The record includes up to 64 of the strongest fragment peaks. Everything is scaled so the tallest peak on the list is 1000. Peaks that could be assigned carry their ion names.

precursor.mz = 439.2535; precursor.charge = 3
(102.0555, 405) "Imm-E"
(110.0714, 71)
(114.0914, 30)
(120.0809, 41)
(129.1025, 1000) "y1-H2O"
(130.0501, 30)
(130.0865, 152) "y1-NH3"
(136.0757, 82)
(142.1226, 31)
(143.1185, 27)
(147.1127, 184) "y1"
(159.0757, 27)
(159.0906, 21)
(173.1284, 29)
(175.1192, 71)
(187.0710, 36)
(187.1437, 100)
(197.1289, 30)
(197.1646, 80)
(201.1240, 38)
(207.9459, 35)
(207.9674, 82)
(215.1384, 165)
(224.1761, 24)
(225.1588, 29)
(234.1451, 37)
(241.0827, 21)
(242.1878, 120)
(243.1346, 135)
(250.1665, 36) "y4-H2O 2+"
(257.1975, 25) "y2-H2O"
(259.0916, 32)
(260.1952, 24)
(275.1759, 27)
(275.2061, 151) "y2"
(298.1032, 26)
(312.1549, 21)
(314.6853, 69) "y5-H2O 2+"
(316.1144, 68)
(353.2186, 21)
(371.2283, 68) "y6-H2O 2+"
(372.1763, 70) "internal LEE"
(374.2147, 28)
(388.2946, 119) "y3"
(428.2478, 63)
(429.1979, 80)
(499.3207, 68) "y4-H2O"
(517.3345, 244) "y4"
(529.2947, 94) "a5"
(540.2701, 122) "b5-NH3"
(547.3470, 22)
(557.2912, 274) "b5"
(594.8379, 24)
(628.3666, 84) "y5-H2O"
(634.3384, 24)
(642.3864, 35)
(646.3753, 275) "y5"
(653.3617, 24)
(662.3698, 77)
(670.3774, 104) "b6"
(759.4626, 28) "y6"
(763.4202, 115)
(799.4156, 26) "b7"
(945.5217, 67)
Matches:
1. (ac)-ATTQILEELKK	moderate
2. LTAERVEELKK	very low
More than one sequence is compatible with the scan.

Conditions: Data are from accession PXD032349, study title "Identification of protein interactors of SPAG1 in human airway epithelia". The biological source of the sample is Homo sapiens. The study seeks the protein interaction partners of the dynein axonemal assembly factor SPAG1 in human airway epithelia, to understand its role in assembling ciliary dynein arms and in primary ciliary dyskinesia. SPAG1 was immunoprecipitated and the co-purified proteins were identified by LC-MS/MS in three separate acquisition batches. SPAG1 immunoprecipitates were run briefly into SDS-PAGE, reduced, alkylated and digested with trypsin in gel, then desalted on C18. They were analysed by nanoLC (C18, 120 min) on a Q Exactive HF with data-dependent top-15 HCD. Digestion was done with trypsin. Acquired on Q Exactive HF with HCD.